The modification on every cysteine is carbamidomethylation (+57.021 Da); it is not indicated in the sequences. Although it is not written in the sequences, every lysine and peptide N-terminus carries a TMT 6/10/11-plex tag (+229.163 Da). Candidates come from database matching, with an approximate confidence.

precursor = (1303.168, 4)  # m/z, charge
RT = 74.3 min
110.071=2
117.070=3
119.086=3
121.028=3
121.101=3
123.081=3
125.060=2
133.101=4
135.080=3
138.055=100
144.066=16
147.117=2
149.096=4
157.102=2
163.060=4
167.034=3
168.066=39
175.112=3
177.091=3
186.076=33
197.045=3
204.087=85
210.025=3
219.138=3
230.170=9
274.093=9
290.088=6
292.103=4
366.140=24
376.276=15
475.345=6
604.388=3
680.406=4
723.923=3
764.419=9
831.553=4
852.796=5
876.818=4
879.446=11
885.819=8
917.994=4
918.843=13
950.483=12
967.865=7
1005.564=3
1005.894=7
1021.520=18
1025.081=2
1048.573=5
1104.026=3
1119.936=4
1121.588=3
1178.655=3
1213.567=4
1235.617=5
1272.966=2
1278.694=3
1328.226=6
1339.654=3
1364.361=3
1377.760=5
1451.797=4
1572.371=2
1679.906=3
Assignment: MIKPFFHSLCDKYSNVVFLEVDVDDCQDVAADCEVK - 0.99
Modifications: only the fixed ones
Molecular formula: C220[13C]16H366N50[15N]4O69S4
Monoisotopic mass: 5208.6092 Da
Explained intensity: 30%
Bonds covered: 19 of 35
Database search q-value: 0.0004
Taxon: Mus musculus
Order taken from the database: M1-K3, P4-H7, L9-D11, K12-N15, V21-D22, V23-Q27, D28-V29
Peak identities:
110.071=2 imm. H
117.070=3 ?
119.086=3 ?
121.028=3 ?
121.101=3 ?
123.081=3 ?
125.060=2 ?
133.101=4 ?
135.080=3 ?
138.055=100 ?
144.066=16 ?
147.117=2 ?
149.096=4 ?
157.102=2 ?
163.060=4 ?
167.034=3 ?
168.066=39 ?
175.112=3 ?
177.091=3 ?
186.076=33 ?
197.045=3 ?
204.087=85 ?
210.025=3 ?
219.138=3 ?
230.170=9 tag ion
274.093=9 ?
290.088=6 ?
292.103=4 ?
366.140=24 ?
376.276=15 y1
475.345=6 y2
604.388=3 y3
680.406=4 b7++
723.923=3 b8++
764.419=9 y4
831.553=4 b3
852.796=5 b15+++
876.818=4 ?
879.446=11 y5
885.819=8 b16+++
917.994=4 b11++
918.843=13 b17+++
950.483=12 y6
967.865=7 b18+++
1005.564=3 b19+++
1005.894=7 b19+++ isotope
1021.520=18 y7
1025.081=2 ?
1048.573=5 b20+++
1104.026=3 ?
1119.936=4 b22+++
1121.588=3 ?
1178.655=3 ?
1213.567=4 ?
1235.617=5 y9
1272.966=2 ?
1278.694=3 b15++
1328.226=6 b16++
1339.654=3 ?
1364.361=3 ?
1377.760=5 b17++
1451.797=4 ?
1572.371=2 b20++
1679.906=3 ?

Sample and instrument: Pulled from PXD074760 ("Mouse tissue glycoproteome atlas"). The biological material was derived from Mus musculus. Experimental condition: strain: C57BL/6N; material: small intestine; extract: glycopeptide enriched (ZIC-HILIC); sex: 5 male and 5 female mice plus pooled reference in one TMT set. Proteins were cut into peptides with trypsin. How were the spectra acquired? On Orbitrap Exploris 240, using HCD.